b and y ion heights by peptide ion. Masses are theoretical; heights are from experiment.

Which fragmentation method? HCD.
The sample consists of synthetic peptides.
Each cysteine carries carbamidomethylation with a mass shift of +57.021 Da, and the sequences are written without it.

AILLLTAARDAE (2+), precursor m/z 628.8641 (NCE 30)
148.060 27 y1
185.128 50 b2
219.098 17 y2
298.213 87 b3
334.124 4 y3
411.297 39 b4
423.719 1 y8(2+)
462.305 2 b9(2+)
490.226 9 y4
519.819 2 b10(2+)
524.381 5 b5
561.263 28 y5
625.428 2 b6
632.300 39 y6
733.348 100 y7
846.432 82 y8
923.604 7 b9
959.516 39 y9
1038.631 10 b10
1072.600 20 y10
1109.668 5 b11

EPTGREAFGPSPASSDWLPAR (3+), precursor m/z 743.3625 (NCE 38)
172.108 2 y3(2+)
175.119 33 y1
227.103 3 b2
246.156 2 y2
343.209 56 y3
456.293 24 y4
541.273 7 b5
550.280 7 y10(2+)
642.372 100 y5
741.353 2 b7
757.399 22 y6
844.431 35 y7
888.421 6 b8
931.463 62 y8
945.442 20 b9
1001.492 3 y19(2+)
1002.500 46 y9
1099.553 58 y10
1129.527 6 b11
1186.585 10 y11

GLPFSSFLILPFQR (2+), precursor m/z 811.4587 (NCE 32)
171.113 2 b2
175.119 19 y1
268.166 7 b3
303.178 4 y2
415.234 2 b4
450.246 3 y3
547.299 100 y4
589.298 2 b6
660.383 74 y5
726.406 5 y12(2+)
773.467 67 y6
849.451 5 b8
886.551 55 y7
962.535 2 b9
1033.619 34 y8
1120.651 38 y9
1207.683 62 y10
1354.752 19 y11
1451.805 11 y12

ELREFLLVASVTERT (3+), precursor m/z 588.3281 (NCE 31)
120.066 2 y1
276.167 6 y2
303.166 3 y5(2+)
338.177 2 b5(2+)
346.682 2 y6(2+)
382.201 2 y7(2+)
394.719 10 b6(2+)
399.235 3 b3
405.209 17 y3
451.261 15 b7(2+)
500.795 10 b8(2+)
506.257 76 y4
528.278 1 b4
536.313 3 b9(2+)
579.830 2 b10(2+)
605.325 33 y5
675.346 12 b5
692.357 88 y6
763.394 92 y7
788.430 62 b6
822.459 3 b14(2+)
862.463 25 y8
901.514 100 b7
975.547 3 y9
1000.583 22 b8
1071.620 5 b9
1158.652 3 b10

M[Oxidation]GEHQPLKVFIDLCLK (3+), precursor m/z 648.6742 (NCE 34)
147.113 24 y1
205.064 9 b2
260.197 17 y2
300.116 9 b5(2+)
334.107 6 b3
348.642 3 b6(2+)
405.184 2 b7(2+)
420.228 29 y3
454.749 2 y7(2+)
469.232 4 b8(2+)
471.166 15 b4
518.766 16 b9(2+)
533.312 27 y4
568.331 5 y9(2+)
592.300 7 b10(2+)
599.224 40 b5
648.339 100 y5
673.399 5 y11(2+)
696.277 6 b6
706.356 8 b12(2+)
761.423 41 y6
805.958 2 y13(2+)
809.361 41 b7
898.990 2 y15(2+)
908.491 66 y7
937.456 6 b8
1007.559 30 y8
1036.524 3 b9
1135.654 10 y9
1345.791 6 y11

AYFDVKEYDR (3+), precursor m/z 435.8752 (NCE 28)
175.119 12 y1
235.108 16 b2
290.146 2 y2
355.677 16 y5(2+)
405.211 43 y6(2+)
453.209 12 y3
462.725 21 y7(2+)
536.259 100 y8(2+)
582.252 39 y4
617.791 27 y9(2+)
710.347 27 y5
809.415 12 y6
924.442 10 y7

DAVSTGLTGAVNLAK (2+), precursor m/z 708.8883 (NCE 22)
147.113 10 y1
187.071 37 b2
218.150 14 y2
286.140 65 b3
331.234 5 y3
373.172 25 b4
445.277 22 y4
474.219 8 b5
522.806 5 y11(2+)
531.241 14 b6
544.345 13 y5
566.322 25 y12(2+)
615.382 11 y6
615.856 28 y13(2+)
644.325 25 b7
672.404 81 y7
745.373 23 b8
773.452 89 y8
802.394 2 b9
873.431 6 b10
886.536 27 y9
943.557 84 y10
972.500 7 b11
1044.605 46 y11
1086.543 2 b12
1131.637 100 y12
1199.627 7 b13
1230.705 3 y13
1270.664 4 b14

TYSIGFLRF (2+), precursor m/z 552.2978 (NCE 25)
166.086 1 y1
265.118 33 b2
322.187 2 y2
352.150 13 b3
420.242 1 y7(2+)
435.271 4 y3
465.234 1 b4
469.758 2 b8(2+)
501.774 2 y8(2+)
582.340 7 y4
639.361 53 y5
752.445 18 y6
839.477 100 y7
938.509 1 b8
1002.541 2 y8

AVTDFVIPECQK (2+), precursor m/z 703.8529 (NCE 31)
171.113 14 b2
272.160 3 b3
275.171 2 y2
387.187 6 b4
435.202 13 y3
534.256 12 b5
564.245 3 y4
633.324 6 b6
661.297 100 y5
774.381 34 y6
873.450 15 y7
1020.518 8 y8
1135.545 5 y9
1236.593 5 y10

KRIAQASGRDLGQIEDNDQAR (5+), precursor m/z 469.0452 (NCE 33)
175.119 28 y1
245.124 2 y4(2+)
246.156 30 y2
285.203 2 b2
299.195 1 b5(2+)
334.714 2 b6(2+)
361.872 5 b10(3+)
374.215 31 y3
378.230 2 b7(2+)
399.567 3 b11(3+)
418.574 20 b12(3+)
461.260 26 b13(3+)
469.325 3 b4
484.791 1 b9(2+)
489.242 20 y4
542.305 11 b10(2+)
597.383 2 b5
598.847 5 b11(2+)
603.284 12 y5
627.357 66 b12(2+)
668.420 2 b6
691.387 100 b13(2+)
718.311 17 y6
747.929 9 b14(2+)
812.474 2 b8
847.354 2 y7
869.963 3 b16(2+)